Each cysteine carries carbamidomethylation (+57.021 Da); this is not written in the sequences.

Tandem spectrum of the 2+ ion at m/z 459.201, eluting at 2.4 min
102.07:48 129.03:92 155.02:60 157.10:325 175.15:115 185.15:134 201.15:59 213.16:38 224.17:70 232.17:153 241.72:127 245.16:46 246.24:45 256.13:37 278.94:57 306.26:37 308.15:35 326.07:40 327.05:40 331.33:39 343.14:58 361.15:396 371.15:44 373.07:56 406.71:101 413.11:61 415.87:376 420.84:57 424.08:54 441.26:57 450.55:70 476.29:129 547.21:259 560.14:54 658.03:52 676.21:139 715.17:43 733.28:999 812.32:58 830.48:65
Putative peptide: SPGEADEGR
Match confidence: 99%
Chemical formula: C35H56N12O17; Matched intensity: 72%; Backbone bonds with an ion: 8 of 8; Order not shown by the fragments: none
Fragment annotation: 157.10 = a2, 175.15 = y1, 185.15 = b2, 224.17 = b3-H2O, 232.17 = y2, 361.15 = y3, 371.15 = b4, 406.71 = y8-H2O++, 415.87 = y8++, 424.08 = b5-H2O, 476.29 = y4, 547.21 = y5, 676.21 = y6, 733.28 = y7, 812.32 = y8-H2O, 830.48 = y8

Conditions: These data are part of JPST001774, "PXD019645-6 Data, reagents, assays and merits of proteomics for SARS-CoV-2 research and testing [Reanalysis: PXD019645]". Digestion of the proteins employed trypsin. The instrument in this experiment was Orbitrap Fusion Lumos. The fragment scans are low resolution (about ±0.5 m/z).